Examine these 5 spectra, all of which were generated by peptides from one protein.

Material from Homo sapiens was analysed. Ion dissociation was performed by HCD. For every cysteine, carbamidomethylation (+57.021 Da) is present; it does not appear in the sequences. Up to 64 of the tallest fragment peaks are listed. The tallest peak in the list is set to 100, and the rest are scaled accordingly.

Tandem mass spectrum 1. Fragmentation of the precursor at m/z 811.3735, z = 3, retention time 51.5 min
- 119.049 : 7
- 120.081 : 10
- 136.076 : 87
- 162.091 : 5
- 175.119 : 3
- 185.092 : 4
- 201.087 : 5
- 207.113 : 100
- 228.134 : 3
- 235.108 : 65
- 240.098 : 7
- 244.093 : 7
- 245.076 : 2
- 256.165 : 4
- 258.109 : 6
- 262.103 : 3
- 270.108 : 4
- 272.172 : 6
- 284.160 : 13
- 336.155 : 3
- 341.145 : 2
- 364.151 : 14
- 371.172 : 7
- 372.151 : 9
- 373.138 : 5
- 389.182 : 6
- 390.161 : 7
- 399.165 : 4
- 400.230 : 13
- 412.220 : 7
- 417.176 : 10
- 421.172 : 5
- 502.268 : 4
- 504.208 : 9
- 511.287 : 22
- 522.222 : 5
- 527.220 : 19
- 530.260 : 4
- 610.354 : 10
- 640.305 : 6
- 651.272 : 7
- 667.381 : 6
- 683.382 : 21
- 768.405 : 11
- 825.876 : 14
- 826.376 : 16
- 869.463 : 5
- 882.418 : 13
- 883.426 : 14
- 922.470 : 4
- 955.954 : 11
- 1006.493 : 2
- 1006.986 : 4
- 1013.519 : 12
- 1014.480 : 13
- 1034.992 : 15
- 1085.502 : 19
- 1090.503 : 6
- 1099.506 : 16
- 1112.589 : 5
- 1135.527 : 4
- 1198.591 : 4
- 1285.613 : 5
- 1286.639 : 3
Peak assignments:
* 120.081 = F immonium
* 136.076 = Y immonium
* 201.087 = int AE
* 207.113 = a2
* 235.108 = b2
* 240.098 = int AEG-H2O
* 244.093 = y2-H2O
* 245.076 = y2-NH3
* 258.109 = int AEG
* 262.103 = y2
* 336.155 = a3
* 364.151 = b3
* 372.151 = y3-H2O
* 373.138 = y3-NH3
* 390.161 = y3
* 421.172 = b4
* 504.208 = b5-H2O
* 522.222 = b5
* 527.220 = y4
* 640.305 = y5
* 651.272 = b6-H2O
* 768.405 = y6
* 825.876 = y14^2
* 826.376 = y14^2 iso1
* 882.418 = y15^2
* 883.426 = y7
* 955.954 = y16^2
* 1006.493 = y17^2
* 1006.986 = y17^2 iso1
* 1014.480 = y8
* 1034.992 = y18^2
* 1085.502 = y9
* 1090.503 = y19-H2O^2
* 1099.506 = y19^2
* 1198.591 = y10
* 1285.613 = y11
ID: YAEGTFISDYSIAMDKIHQQD
Confidence: confident

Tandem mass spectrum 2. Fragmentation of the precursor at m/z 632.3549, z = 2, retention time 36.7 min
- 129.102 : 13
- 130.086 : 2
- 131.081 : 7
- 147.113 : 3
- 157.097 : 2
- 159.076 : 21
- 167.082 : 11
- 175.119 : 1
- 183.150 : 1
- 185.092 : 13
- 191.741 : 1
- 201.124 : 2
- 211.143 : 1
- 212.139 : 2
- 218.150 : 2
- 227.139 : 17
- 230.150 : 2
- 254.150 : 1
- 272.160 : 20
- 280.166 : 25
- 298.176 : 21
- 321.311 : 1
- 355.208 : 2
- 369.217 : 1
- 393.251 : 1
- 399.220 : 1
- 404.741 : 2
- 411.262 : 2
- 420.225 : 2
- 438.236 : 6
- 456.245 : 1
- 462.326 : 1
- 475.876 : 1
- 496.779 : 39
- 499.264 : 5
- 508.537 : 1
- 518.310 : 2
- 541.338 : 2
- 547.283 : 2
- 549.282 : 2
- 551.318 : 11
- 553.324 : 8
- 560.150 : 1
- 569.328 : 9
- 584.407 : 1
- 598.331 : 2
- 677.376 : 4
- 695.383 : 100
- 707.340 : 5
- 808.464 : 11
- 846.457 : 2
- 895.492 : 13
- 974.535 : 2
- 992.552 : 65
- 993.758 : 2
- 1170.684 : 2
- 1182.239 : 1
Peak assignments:
* 129.102 = y1-H2O
* 130.086 = y1-NH3
* 131.081 = a2
* 147.113 = y1
* 157.097 = int VG
* 159.076 = b2
* 167.082 = int PS-H2O
* 183.150 = int LP-CO
* 185.092 = int PS
* 201.124 = y2-NH3
* 211.143 = int LP
* 218.150 = y2
* 254.150 = b3-H2O
* 272.160 = b3
* 280.166 = int LPS-H2O
* 298.176 = int LPS
* 355.208 = y3
* 369.217 = b4
* 404.741 = y8^2
* 411.262 = int LPSL
* 438.236 = b5-H2O
* 456.245 = b5
* 496.779 = y10^2
* 499.264 = y5
* 541.338 = a6
* 549.282 = int PVGSHA
* 551.318 = b6-H2O
* 553.324 = y11^2
* 569.328 = b6
* 598.331 = y6
* 677.376 = y7-H2O
* 695.383 = y7
* 808.464 = y8
* 895.492 = y9
* 974.535 = y10-H2O
* 992.552 = y10
ID: SALPSLPVGSHAK
Confidence: confident

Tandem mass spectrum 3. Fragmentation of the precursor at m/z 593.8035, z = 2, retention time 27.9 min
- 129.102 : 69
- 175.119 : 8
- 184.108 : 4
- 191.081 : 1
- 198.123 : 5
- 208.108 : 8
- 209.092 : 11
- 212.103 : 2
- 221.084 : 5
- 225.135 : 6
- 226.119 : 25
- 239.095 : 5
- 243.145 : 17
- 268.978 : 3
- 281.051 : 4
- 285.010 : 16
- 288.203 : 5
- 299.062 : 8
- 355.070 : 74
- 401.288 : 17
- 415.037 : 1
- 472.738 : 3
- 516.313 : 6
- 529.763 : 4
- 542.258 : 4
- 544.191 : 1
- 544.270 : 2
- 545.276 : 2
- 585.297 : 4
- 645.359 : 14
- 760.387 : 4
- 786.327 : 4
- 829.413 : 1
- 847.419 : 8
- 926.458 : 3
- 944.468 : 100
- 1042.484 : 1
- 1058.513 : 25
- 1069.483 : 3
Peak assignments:
* 175.119 = y1
* 184.108 = int NP-CO
* 212.103 = int NP
* 225.135 = b2-H2O
* 226.119 = b2-NH3
* 243.145 = b2
* 288.203 = y2
* 401.288 = y3
* 472.738 = y8^2
* 516.313 = y4
* 529.763 = y9^2
* 542.258 = b5
* 544.191 = int PSDED
* 585.297 = prec-NH3^2
* 645.359 = y5
* 760.387 = y6
* 786.327 = b7
* 829.413 = y7-H2O
* 847.419 = y7
* 926.458 = y8-H2O
* 944.468 = y8
* 1058.513 = y9
ID: KNPSDEDLLR
Confidence: confident

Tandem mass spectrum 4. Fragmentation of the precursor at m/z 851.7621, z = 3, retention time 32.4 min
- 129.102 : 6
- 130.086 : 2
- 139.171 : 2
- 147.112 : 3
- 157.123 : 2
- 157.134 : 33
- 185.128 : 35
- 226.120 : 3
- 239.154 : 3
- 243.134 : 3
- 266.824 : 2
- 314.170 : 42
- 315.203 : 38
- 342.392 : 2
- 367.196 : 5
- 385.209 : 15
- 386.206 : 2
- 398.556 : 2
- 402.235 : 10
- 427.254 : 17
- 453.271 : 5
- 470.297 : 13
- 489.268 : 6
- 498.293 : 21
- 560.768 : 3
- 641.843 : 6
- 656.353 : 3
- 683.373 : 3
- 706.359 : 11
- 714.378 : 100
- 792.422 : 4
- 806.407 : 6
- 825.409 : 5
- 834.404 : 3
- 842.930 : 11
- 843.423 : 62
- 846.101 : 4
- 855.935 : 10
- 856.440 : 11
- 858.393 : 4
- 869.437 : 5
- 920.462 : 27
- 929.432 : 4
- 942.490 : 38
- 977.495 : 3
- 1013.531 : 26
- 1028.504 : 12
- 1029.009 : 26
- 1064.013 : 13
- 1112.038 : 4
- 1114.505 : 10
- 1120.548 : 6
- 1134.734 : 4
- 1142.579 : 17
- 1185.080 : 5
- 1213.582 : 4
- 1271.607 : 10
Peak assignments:
* 129.102 = y1-H2O
* 130.086 = y1-NH3
* 147.112 = y1
* 157.134 = int LA-CO
* 185.128 = int LA
* 226.120 = int PQ
* 243.134 = int EL
* 314.170 = int ELA
* 315.203 = y3
* 385.209 = y4-NH3
* 402.235 = y4
* 489.268 = y5
* 641.843 = b11^2
* 706.359 = b12^2
* 714.378 = y7
* 806.407 = b14^2
* 825.409 = y8-H2O
* 842.930 = y15^2
* 843.423 = y8
* 846.101 = prec-NH3^3
* 855.935 = b15^2
* 856.440 = b15^2 iso1
* 869.437 = b8
* 920.462 = b16^2
* 942.490 = y9
* 1013.531 = y10
* 1142.579 = y11
* 1271.607 = y12
ID: (+42.01)-LELASQANRKEEEAVEPQSSPAK
Confidence: probable
Runners-up: LELASQANRK(+42.01)EEEAVEPQSSPAK - unlikely
Localization is not certain.

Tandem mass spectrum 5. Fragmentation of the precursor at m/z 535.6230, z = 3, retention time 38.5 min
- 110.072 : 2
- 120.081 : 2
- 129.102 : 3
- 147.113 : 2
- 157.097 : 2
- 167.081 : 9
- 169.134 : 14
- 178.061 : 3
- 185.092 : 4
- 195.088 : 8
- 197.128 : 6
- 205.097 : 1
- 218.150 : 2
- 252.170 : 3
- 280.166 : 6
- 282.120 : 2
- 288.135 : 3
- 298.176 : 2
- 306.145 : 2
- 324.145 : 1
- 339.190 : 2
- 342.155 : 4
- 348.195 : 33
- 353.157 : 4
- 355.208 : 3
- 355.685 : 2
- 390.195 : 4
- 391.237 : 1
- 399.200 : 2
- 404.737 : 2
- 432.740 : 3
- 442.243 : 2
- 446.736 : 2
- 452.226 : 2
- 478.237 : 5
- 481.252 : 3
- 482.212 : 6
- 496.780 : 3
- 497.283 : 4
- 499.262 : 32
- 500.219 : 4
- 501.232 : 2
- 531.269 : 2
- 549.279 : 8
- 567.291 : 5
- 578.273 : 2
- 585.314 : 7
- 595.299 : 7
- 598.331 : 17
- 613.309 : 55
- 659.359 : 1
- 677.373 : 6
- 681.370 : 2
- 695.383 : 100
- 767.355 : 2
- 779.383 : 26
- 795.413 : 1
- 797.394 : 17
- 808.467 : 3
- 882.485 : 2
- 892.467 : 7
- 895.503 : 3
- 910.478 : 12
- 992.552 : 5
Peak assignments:
* 110.072 = H immonium
* 120.081 = F immonium
* 129.102 = y1-H2O
* 147.113 = y1
* 157.097 = int VG
* 167.081 = int PS-H2O
* 169.134 = int PV-CO
* 185.092 = int PS
* 195.088 = b2
* 197.128 = int PV
* 218.150 = y2
* 280.166 = int LPS-H2O
* 282.120 = int GSH
* 288.135 = int FSA-H2O
* 298.176 = int LPS
* 306.145 = int FSA
* 324.145 = b3-H2O
* 339.190 = y7-H2O^2
* 342.155 = b3
* 348.195 = y7^2
* 353.157 = int GSHA
* 355.208 = y3
* 355.685 = b7^2
* 390.195 = b8-H2O^2
* 399.200 = b8^2
* 404.737 = y8^2
* 442.243 = y4
* 446.736 = b9-H2O^2
* 478.237 = int PVGSH
* 481.252 = y5-H2O
* 482.212 = b5-H2O
* 496.780 = y10^2
* 499.262 = y5
* 549.279 = int PVGSHA
* 585.314 = a6
* 595.299 = b6-H2O
* 598.331 = y6
* 613.309 = b6
* 677.373 = y7-H2O
* 695.383 = y7
* 779.383 = b8-H2O
* 797.394 = b8
* 808.467 = y8
* 882.485 = a9
* 892.467 = b9-H2O
* 895.503 = y9
* 910.478 = b9
* 992.552 = y10
ID: GHFSALPSLPVGSHAK
Confidence: confident

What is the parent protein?
Gastric inhibitory polypeptide (GIP, P09681).

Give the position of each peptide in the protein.
GHFSALPSLPVGSHAK (26-41), SALPSLPVGSHAK (29-41), YAEGTFISDYSIAMDKIHQQD (52-72), LELASQANRKEEEAVEPQSSPAK (99-121), KNPSDEDLLR (121-130).

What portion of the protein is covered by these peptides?
45%, that is 69 of 153 residues.